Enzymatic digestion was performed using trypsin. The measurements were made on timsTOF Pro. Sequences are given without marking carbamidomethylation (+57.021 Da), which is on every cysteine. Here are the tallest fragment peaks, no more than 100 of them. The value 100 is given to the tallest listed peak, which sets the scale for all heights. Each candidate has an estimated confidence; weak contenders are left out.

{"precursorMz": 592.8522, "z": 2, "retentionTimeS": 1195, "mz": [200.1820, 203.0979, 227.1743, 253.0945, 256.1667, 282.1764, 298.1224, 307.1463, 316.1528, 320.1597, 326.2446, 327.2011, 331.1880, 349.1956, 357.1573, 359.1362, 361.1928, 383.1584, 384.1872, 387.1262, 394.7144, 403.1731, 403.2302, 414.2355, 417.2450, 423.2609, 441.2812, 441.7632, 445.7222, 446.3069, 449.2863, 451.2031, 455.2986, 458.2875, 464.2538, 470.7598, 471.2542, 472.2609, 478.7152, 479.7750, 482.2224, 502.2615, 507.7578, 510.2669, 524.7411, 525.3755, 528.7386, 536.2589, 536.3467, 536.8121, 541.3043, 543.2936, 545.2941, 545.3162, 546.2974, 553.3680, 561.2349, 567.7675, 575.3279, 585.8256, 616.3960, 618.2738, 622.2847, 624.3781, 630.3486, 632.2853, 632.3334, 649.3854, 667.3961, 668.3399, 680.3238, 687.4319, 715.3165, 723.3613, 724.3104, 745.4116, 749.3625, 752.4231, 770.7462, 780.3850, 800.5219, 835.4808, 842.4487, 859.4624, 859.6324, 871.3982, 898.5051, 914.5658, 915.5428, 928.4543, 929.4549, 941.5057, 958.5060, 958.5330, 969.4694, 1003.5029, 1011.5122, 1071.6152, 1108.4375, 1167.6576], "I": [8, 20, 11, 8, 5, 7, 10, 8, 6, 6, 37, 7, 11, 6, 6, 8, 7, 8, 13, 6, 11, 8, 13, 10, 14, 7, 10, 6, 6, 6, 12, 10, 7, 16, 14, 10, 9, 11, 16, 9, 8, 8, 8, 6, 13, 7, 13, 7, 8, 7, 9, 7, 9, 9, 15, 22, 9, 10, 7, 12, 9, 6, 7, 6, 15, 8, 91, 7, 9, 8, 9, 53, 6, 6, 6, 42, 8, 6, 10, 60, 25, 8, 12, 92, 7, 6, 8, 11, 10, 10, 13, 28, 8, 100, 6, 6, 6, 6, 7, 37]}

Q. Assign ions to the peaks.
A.
417.2450  y3 +LER
545.2941  y4 +Q
632.3334  y5 +S
745.4116  y6 +L
859.4624  y7 +N
958.5330  y8 +V
479.7750  y8++
1071.6152  y9 +I
227.1743  b2 +LI
326.2446  b3 +V
553.3680  b5 +NL
842.4487  y7-NH3
941.5057  y8-NH3
470.7598  y8-H2O++
471.2542  y8-NH3++
423.2609  b4-NH3
536.3467  b5-NH3
525.3755  a5
327.2011  internal IVN
414.2355  internal VNLS

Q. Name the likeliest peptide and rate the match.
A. LIVNLSQLER, probability 99%

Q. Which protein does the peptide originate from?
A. Large ribosomal subunit protein uL15 (rplO, B2UQM8), residues 77 to 86.